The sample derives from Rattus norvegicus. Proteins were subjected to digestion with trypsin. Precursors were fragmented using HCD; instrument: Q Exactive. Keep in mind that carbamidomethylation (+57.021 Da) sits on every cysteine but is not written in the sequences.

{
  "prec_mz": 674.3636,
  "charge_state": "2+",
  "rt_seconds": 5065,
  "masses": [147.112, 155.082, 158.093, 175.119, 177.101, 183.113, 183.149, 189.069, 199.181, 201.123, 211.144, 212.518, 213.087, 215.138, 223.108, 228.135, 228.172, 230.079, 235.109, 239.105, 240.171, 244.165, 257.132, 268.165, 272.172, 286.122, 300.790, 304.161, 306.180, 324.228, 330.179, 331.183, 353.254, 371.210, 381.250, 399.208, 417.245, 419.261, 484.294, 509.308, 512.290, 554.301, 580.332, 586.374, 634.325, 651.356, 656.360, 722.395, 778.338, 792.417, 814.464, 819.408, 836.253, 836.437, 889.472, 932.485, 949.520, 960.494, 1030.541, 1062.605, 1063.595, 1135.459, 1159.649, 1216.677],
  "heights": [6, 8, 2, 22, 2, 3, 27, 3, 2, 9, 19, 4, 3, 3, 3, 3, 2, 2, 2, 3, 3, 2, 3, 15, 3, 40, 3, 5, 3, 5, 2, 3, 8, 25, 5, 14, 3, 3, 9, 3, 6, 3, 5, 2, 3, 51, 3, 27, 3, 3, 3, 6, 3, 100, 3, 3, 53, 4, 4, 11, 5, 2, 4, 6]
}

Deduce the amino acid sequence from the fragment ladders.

Given a precursor m/z of 674.3636 and a charge of 2+, the neutral mass equals 1346.713 Da.

Start at 19.018 (water plus a proton) and follow the y series from the C-terminus:
y1 175.119: +156.101 = R
y2 304.161: +129.042 = E
y3 417.245: +113.084 = L/I
y4 554.301: +137.056 = H
y5 651.356: +97.055 = P
y6 722.395: +71.039 = A
y7 836.437: +114.042 = N
y8 949.520: +113.083 = L/I
y9 1062.605: +113.085 = L/I
y10 1159.649: +97.044 = P
y11 1216.677: +57.028 = G
The last y ion falls 131.04 short of MH+, which corresponds to M

With a proton (1.007) as the starting point, the b ladder from the N-terminus reads:
b2 189.069: +188.062 = maybe G + M, or S + T; order not shown
b3 286.122: +97.053 = P
b4 399.208: +113.086 = L/I
b5 512.290: +113.082 = L/I

It matches MGPLINAPHLER, which is 1346.713 Da by calculation. The ladders do not distinguish L from I.

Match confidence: confident, 99%
Ion assignments:
155.082  internal GP
158.093  y1-NH3
175.119  y1
183.149  internal PL-CO
189.069  b2
211.144  internal PL
228.135  internal IN
268.165  internal GPL
286.122  b3
304.161  y2
324.228  internal PLI
371.210  a4
381.250  internal GPLI
399.208  b4
417.245  y3
484.294  a5
509.308  internal PLINA
512.290  b5
554.301  y4
580.332  y10++
634.325  y5-NH3
651.356  y5
722.395  y6
819.408  y7-NH3
836.437  y7
932.485  y8-NH3
949.520  y8
1062.605  y9
1159.649  y10
1216.677  y11